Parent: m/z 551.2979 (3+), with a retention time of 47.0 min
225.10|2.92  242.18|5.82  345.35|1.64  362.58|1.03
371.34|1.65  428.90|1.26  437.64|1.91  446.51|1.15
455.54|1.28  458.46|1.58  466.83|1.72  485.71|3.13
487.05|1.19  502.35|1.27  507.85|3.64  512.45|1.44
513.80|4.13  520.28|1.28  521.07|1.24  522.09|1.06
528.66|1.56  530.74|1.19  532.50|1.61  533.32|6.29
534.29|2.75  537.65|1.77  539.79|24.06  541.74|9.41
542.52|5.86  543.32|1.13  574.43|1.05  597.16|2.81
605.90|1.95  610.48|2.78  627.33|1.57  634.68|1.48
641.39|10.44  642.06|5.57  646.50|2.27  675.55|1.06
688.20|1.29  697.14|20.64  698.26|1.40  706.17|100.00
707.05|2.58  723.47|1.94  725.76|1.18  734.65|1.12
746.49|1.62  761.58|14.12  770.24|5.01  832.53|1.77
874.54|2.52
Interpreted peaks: 225.10: b2-NH3; 242.18: b2; 485.71: y9 2+; 513.80: y14 3+; 541.74: y10 2+; 641.39: y12 2+; 646.50: y6; 697.14: y13-H2O 2+; 706.17: y13 2+; 761.58: y7; 770.24: y14 2+; 874.54: b8-NH3
Shortlist:
  LQEAQLHADTSLLGR [99%]
Modified residues: none
Calculated mass: 1650.8689 Da
Mass error: +1.8 ppm
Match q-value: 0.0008
Precursor neutral mass: 1650.872 Da
Order not fixed by the main ion series: A4-Q5, H7-A8, T10-R15

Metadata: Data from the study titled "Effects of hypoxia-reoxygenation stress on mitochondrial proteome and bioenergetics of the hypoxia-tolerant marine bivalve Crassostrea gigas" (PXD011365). Sample from Magallana gigas. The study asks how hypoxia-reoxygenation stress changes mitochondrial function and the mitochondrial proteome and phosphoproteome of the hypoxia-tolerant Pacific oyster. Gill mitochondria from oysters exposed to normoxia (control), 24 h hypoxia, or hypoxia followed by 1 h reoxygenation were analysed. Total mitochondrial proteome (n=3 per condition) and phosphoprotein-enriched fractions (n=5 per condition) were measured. Experimental condition: material: gill mitochondria. Proteins were cut into peptides with trypsin. The spectra were recorded with CID fragmentation. Fragment masses are of low resolution, good to about 0.5 m/z.